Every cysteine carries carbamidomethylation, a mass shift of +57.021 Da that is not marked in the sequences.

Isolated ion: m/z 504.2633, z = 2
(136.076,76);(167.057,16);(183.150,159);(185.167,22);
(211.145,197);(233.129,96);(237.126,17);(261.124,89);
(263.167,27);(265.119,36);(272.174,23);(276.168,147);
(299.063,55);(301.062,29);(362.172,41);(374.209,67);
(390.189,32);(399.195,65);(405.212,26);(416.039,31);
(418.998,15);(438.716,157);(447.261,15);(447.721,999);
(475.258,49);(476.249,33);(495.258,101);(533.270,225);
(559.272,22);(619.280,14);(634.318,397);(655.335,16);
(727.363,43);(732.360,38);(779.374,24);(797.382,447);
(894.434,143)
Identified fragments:
ion	m/z
y2	276.168
y3	405.212
y4	476.249
y5	533.270
y6	634.318
y7	797.382
y7^2	399.195
y8	894.434
y8^2	447.721
b2	211.145
b3	374.209
b4	475.258
b7	732.360
y7-H2O	779.374
y7-H2O^2	390.189
y8-H2O^2	438.716
a2	183.150
a4	447.261
precursor-H2O^2	495.258
internal PY-CO	233.129
internal YT-CO	237.126
internal PY	261.124
internal YT	265.119
internal PYT	362.172
Imm-Y	136.076
ID: LPYTGAETR - almost certain, 99%
Backbone bonds with an ion: 7 of 8 | Source protein: Lysyl oxidase homolog 3 (LOXL3, P58215) | Location: 408-416 | Taxon: Homo sapiens | Measured neutral mass: 1006.512 Da

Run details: Source species: Homo sapiens. Fragmentation = HCD.